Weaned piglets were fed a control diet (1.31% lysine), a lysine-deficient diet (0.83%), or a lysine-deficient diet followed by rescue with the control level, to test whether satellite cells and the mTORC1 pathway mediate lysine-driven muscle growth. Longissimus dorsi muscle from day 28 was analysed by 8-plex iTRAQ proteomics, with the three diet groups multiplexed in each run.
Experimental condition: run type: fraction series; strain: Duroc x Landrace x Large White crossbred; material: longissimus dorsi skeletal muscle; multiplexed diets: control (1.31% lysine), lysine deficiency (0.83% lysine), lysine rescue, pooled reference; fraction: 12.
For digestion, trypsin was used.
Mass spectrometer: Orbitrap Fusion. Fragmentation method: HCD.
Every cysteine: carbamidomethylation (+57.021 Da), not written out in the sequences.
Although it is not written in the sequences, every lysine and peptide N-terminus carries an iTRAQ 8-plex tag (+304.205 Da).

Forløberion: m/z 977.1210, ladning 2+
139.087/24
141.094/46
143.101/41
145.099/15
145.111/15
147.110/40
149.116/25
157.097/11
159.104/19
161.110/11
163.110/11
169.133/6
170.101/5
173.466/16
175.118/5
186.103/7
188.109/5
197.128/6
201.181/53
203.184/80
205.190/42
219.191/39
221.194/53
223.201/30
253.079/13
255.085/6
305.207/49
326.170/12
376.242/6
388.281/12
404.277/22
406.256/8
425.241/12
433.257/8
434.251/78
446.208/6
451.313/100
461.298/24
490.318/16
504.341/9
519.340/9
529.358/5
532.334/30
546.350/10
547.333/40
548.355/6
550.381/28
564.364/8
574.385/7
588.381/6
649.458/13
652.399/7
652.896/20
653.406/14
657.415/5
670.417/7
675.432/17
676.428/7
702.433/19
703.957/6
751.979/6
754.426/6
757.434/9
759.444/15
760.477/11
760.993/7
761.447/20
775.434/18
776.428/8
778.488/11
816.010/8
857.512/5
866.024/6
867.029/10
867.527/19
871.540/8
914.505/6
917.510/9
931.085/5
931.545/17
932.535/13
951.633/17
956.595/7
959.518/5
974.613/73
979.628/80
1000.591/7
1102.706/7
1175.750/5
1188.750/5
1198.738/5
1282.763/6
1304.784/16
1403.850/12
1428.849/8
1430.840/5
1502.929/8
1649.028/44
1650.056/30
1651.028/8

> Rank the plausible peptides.
ELKPVEVVK, probability 0.99

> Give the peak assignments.
305.207 is cleaved tag, 326.170 is internal PVE, 406.256 is a1, 434.251 is b1, 451.313 is y1, 519.340 is a2, 547.333 is b2, 550.381 is y2, 588.381 is b5^2, 649.458 is y3, 652.896 is b6^2, 702.433 is b7^2, 703.957 is y7^2, 760.477 is y4-18, 778.488 is y4, 951.633 is a3, 956.595 is y6-18, 974.613 is y6, 979.628 is b3, 1175.750 is b5, 1304.784 is b6, 1403.850 is b7, 1502.929 is b8

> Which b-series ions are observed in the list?
b1, b2, b3, b5, b6, b7 and b8.

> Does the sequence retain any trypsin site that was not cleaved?
No, none.